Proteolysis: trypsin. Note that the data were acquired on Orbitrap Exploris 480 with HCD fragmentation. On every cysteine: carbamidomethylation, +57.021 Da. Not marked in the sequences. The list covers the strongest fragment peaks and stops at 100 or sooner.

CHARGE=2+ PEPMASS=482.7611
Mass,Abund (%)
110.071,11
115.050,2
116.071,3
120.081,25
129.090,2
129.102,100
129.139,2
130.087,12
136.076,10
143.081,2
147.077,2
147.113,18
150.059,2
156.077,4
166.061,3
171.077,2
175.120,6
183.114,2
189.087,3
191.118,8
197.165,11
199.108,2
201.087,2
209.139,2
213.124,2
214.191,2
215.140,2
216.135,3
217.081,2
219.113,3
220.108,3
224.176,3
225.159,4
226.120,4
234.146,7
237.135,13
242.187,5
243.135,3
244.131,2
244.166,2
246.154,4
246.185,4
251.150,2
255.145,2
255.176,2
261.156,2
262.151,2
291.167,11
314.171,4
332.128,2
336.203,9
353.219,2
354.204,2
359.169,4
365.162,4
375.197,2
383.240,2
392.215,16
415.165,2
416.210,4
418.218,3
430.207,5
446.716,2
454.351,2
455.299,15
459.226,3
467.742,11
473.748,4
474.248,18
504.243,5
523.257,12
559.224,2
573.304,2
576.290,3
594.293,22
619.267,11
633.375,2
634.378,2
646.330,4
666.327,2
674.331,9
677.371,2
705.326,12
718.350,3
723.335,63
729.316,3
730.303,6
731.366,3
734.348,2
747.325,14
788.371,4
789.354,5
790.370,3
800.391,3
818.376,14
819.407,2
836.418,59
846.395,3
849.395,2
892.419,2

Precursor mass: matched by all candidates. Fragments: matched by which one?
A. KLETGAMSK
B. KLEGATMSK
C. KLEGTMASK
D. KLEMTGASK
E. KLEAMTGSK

It's E: KLEAMTGSK.

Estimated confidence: confident, 99%
Annotated peaks: y1 147.113 | y2 234.146 | y3 291.167 | y4 392.215 | y5 523.257 | y6 594.293 | y7 723.335 | y8 836.418 | b2 242.187 | b5 573.304 | y1-H2O 129.102 | y1-NH3 130.087 | y2-H2O 216.135 | y7-H2O 705.326 | b2-H2O 224.176 | b2-NH3 225.159 | b3-H2O 353.219 | b3-NH3 354.204 | b4-NH3^2+ 213.124 | b8-H2O 800.391 | a2 214.191 | precursor-NH3^2+ 474.248 | int EA 201.087 | int LE-CO 215.140 | int LE 243.135 | int LEA 314.171 | int EAM 332.128